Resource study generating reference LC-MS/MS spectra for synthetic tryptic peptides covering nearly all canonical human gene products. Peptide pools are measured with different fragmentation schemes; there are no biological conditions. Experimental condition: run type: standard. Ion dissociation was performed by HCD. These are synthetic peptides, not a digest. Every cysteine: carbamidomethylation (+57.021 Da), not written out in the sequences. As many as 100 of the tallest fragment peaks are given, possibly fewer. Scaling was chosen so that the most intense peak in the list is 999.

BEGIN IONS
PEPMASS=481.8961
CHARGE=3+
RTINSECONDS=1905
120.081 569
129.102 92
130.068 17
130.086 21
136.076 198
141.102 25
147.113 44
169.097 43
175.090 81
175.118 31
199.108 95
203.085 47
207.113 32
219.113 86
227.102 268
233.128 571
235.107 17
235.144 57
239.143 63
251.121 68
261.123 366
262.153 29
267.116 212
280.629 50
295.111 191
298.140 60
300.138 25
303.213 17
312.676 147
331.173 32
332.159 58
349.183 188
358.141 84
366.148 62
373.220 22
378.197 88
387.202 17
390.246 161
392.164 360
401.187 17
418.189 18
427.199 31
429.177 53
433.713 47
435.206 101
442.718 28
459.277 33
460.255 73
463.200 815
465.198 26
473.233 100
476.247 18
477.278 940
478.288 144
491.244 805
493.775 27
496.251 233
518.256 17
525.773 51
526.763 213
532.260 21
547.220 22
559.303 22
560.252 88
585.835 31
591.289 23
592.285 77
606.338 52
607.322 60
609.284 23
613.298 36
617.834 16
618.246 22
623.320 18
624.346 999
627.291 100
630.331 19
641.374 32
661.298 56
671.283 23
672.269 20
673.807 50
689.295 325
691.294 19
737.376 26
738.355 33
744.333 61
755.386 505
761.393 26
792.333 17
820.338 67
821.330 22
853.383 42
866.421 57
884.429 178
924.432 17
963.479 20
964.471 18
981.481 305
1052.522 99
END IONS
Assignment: PYMAPEMFSSRK
Probability correct: 99%
Alternatives: nothing close
Elemental formula: C64H98N16O18S2 | Calculated mass: 1442.6686 Da | Matched intensity: 84% | Backbone bonds with an ion: 10 of 11 | Measured neutral mass: 1442.666 Da | Order not fixed by the main ion series: P1-Y2
Ions assigned: imm(F) at 120.08; y1-H2O at 129.10; y1-NH3 at 130.09; imm(Y) at 136.08; internal AP-CO at 141.10; y1 at 147.11; internal AP at 169.10; internal MA-CO at 175.09; internal PE-CO at 199.11; internal MA at 203.09; internal FS-CO at 207.11; internal PE at 227.10; a2 at 233.13; internal FS at 235.11; y4++ at 239.14; b2 at 261.12; internal YM-CO at 267.12; internal YM at 295.11; internal APE at 298.14; internal MAP at 300.14; y2 at 303.21; y5++ at 312.68; internal SSR at 331.17; internal PEM at 358.14; internal YMA at 366.15; y3-NH3 at 373.22; y6++ at 378.20; y3 at 390.25; b3 at 392.16; internal MAPE at 429.18; y7-H2O++ at 433.71; a4 at 435.21; y7++ at 442.72; y4-NH3 at 460.26; b4 at 463.20; y4 at 477.28; y8++ at 491.24; y9++ at 526.76; a5 at 532.26; b5 at 560.25; y10++ at 592.29; y5-H2O at 606.34; y5-NH3 at 607.32; y5 at 624.35; a6 at 661.30; b6-H2O at 671.28; b6 at 689.30; y6-H2O at 737.38; y6-NH3 at 738.36; y6 at 755.39; b7 at 820.34; y7-H2O at 866.42; y7 at 884.43; y8-H2O at 963.48; y8 at 981.48; y9 at 1052.52